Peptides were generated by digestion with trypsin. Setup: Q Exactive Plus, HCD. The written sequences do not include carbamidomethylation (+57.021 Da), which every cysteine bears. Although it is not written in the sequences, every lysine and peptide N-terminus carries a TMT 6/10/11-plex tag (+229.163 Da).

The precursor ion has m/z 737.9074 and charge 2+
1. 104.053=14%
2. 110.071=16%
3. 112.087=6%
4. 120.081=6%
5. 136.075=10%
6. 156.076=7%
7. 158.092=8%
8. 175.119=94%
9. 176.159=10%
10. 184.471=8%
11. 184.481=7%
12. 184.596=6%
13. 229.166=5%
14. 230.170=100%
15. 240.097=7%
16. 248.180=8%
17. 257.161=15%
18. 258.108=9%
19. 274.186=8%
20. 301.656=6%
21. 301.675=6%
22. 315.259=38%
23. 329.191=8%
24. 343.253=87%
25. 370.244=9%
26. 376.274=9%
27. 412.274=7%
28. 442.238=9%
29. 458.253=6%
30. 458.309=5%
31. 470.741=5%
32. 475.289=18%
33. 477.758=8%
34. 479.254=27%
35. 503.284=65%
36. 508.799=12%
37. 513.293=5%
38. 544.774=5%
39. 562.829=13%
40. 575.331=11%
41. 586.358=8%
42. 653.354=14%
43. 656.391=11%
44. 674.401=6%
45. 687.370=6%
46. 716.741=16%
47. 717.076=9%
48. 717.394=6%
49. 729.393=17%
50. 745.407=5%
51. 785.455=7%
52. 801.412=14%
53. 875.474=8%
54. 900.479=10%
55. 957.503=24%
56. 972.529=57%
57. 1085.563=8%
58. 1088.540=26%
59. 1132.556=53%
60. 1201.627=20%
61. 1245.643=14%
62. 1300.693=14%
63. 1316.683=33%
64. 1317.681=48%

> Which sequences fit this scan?
LCPSNVGMLVR [99%]

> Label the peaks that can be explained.
104.053 M immonium
112.087 R-NH3 immonium
158.092 y1-NH3+
175.119 y1+
230.170 intact tag
257.161 y2-NH3+
274.186 y2+
315.259 a1+
329.191 y6-NH3++
343.253 b1+
370.244 y3-NH3+
475.289 a2+
477.758 y9-H2O++
503.284 b2+
575.331 y5+
674.401 y6+
687.370 b4+
729.393 prec-NH3++
801.412 b5+
875.474 y8+
900.479 b6+
957.503 b7+
972.529 y9+
1088.540 b8+
1132.556 y10+
1201.627 b9+
1300.693 b10+